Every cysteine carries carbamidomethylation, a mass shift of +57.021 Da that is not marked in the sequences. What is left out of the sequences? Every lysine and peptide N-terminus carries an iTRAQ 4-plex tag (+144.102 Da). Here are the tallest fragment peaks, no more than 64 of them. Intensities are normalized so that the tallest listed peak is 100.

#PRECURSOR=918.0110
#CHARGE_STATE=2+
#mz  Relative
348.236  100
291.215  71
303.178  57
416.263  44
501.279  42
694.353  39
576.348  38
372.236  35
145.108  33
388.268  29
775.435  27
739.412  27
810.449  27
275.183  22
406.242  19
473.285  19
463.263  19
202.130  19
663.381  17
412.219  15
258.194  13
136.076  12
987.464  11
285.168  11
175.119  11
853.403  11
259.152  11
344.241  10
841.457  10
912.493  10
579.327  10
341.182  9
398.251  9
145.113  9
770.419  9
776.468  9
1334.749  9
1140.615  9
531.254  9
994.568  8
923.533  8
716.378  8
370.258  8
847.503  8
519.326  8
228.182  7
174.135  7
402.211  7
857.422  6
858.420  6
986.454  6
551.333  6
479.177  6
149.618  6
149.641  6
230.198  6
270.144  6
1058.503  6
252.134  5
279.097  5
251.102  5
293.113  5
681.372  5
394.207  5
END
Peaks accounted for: y1 +K at 291.215 | y2 +D at 406.242 | y3 +L at 519.326 | y4 +G at 576.348 | y5 +Y at 739.412 | y6 +A at 810.449 | y7 +L at 923.533 | y8 +A at 994.568 | y12 at 1334.749 | b1 +I at 258.194 | b2 +N at 372.236 | b3 +E at 501.279 | b6 +PTA at 770.419 | b7 +A at 841.457 | b8 +A at 912.493 | b5-H2O at 681.372 | a1 at 230.198 | a2 at 344.241 | a3 at 473.285 | internal-PTA-H2O at 252.134 | internal-PTA at 270.144 | internal-PTAA at 341.182 | internal-PTAAA at 412.219 | immonium Y at 136.076 | intact tag at 145.108
Call: INEPTAAALAYGLDK
ID confidence: low, 50%
Not ruled out: INEPTAAAIAYGLDK - low, 50%
Neutral mass: 1834.007 Da

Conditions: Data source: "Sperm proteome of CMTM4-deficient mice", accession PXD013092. The sample originates from Mus musculus. Sample conditions: material: sperm; itraq mix: Cmtm4 knockout and wild type. Protease: trypsin. MS instrument: Q Exactive.